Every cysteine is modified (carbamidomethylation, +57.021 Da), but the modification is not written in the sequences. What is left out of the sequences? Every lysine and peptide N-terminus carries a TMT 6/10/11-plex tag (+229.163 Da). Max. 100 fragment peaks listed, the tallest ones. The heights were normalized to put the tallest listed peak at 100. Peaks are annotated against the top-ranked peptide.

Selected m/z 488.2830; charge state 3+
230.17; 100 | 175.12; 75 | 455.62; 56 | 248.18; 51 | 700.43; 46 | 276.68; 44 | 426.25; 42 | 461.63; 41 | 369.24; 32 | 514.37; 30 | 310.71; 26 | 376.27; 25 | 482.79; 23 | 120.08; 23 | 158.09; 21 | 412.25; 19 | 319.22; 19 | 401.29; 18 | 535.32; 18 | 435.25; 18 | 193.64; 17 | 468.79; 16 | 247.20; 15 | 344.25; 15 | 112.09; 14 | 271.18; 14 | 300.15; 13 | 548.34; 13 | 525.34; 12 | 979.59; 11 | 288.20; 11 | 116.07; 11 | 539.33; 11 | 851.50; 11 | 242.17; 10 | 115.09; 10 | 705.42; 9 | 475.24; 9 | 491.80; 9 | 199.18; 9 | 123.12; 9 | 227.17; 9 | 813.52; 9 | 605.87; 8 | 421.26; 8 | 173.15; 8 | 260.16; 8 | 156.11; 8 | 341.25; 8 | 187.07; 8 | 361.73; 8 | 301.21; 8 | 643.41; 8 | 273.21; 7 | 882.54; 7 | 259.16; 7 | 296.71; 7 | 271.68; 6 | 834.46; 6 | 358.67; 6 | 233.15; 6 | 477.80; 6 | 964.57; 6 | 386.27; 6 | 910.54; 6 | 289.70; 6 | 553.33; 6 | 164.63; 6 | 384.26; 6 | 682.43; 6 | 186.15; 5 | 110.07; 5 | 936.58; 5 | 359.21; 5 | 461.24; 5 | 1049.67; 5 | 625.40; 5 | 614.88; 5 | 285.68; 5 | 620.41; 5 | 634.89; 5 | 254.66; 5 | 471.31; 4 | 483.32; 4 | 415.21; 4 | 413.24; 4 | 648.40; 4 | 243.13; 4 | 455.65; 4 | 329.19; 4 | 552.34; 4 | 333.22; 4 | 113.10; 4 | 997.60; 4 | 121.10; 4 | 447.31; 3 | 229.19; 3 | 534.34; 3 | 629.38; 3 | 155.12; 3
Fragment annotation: 112.09 (imm R-NH3), 158.09 (y1-NH3), 175.12 (y1), 193.64 (b1²⁺), 230.17 (cleaved tag), 242.17 (b2²⁺), 271.18 (y2-NH3), 276.68 (b3-H3PO4²⁺), 288.20 (y2), 300.15 (LGE internal), 333.22 (b4-H3PO4²⁺), 361.73 (b5-H3PO4²⁺), 384.26 (y3-NH3), 386.27 (b1), 401.29 (y3), 413.24 (LGEL internal), 426.25 (b6-H3PO4²⁺), 455.62 (precursor-H3PO4³⁺), 475.24 (b6²⁺), 482.79 (b7-H3PO4²⁺), 483.32 (b2), 514.37 (y4), 539.33 (b8-H3PO4²⁺), 552.34 (b3-H3PO4), 625.40 (y5-H2O), 643.41 (y5), 682.43 (y6-H2O), 700.43 (y6), 813.52 (y7), 851.50 (b6-H3PO4), 882.54 (y8-H3PO4), 964.57 (b7-H3PO4), 979.59 (y9-H3PO4)
Candidate peptides:
1. RPS[Phospho]LGELLLR: almost certain
Modified residues: phosphorylation on S3 | Bonds covered: 9 of 9 | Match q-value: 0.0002 | Protein's organism: Homo sapiens

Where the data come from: In terms of species, the sample is from Homo sapiens. The proteins underwent trypsin digestion. These spectra were measured on Q Exactive.